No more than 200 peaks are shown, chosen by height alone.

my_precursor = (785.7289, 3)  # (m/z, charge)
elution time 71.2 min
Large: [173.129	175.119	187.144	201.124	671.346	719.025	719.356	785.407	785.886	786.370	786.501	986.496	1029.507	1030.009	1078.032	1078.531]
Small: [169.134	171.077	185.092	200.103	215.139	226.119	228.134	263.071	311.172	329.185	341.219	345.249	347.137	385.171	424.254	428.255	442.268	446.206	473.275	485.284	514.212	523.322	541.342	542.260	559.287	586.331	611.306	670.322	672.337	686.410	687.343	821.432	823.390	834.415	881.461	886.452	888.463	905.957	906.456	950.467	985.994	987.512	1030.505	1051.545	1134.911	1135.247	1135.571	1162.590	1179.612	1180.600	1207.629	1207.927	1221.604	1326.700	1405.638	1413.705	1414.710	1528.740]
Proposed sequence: TVPSAEELDSFKYSDLQNLAK
Posterior probability: 0.99
Calculated mass: 2354.1642 Da
Error: +0.3 ppm
Matched intensity: 37%
Backbone bonds with an ion: 10 of 20
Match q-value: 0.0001
Source protein: Nucleolar and spindle-associated protein 1 (Nusap1, Q9ERH4)
Position in protein: 2-22
Observed mass: 2354.165 Da
Order taken from the database: T1-V2, D9-S10, F11-K12, S14-D15, L16-K21
Ions assigned: 173.129 (a2), 201.124 (b2), 385.171 (PSAE internal), 428.255 (y4-17), 514.212 (PSAEE internal), 686.410 (y6), 719.025 (y19^3+), 719.356 (y19^3+ isotope), 821.432 (y14^2+), 888.463 (y8), 950.467 (y16^2+), 985.994 (y17^2+), 986.496 (y17^2+ isotope), 1029.507 (y18^2+), 1030.009 (y18^2+ isotope), 1030.505 (y18^2+ 2nd isotope), 1051.545 (y9), 1078.032 (y19^2+), 1078.531 (y19^2+ isotope), 1162.590 (y10-17), 1326.700 (y11), 1528.740 (y13)

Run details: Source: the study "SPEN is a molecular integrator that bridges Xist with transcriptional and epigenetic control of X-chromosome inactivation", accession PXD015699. The sample was obtained from Mus musculus. Conditions of this sample: material: nuclear extract; extract: GFP-trap immunoprecipitate. Proteins were cut into peptides with trypsin. Instrument: Q Exactive HF-X; fragmentation: HCD.